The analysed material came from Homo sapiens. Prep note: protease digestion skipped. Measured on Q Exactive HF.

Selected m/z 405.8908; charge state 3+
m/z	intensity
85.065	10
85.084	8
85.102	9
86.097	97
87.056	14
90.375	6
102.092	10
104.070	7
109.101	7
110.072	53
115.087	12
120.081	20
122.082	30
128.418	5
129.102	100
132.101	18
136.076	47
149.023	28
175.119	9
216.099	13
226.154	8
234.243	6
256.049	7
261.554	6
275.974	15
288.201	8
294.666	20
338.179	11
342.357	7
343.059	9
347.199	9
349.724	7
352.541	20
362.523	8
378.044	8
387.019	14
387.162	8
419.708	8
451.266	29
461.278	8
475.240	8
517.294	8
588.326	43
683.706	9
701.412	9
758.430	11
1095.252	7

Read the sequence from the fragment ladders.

Precursor at m/z 405.8908 and 3+, hence neutral mass 1214.651 Da.

y series, reading in from the C-terminus, initial value water plus a proton (19.018):
y1 132.101: +113.083 = L/I
y2 288.201: +156.100 = R
y3 451.266: +163.065 = Y
y4 588.326: +137.060 = H
y5 701.412: +113.086 = L/I
y6 758.430: +57.018 = G
From the last y ion up to MH+: 457.23 = an open gap

That gives <457.23>GLHYRL; these steps do not settle the rest. Mass does not tell L from I, so L stands for either.

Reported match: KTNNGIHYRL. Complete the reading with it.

457.23 = KTNN (calculated 457.228)
Calculated mass 1214.652 Da; observed 1214.651 Da.

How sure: 99%
Ions assigned:
Imm-L/I	86.097
Imm-N	87.056
Imm-H	110.072
y1	132.101
Imm-Y	136.076
internal TN	216.099
y2	288.201
y4++	294.666
internal TNNG	387.162
y3	451.266
y4	588.326
y5	701.412
y6	758.430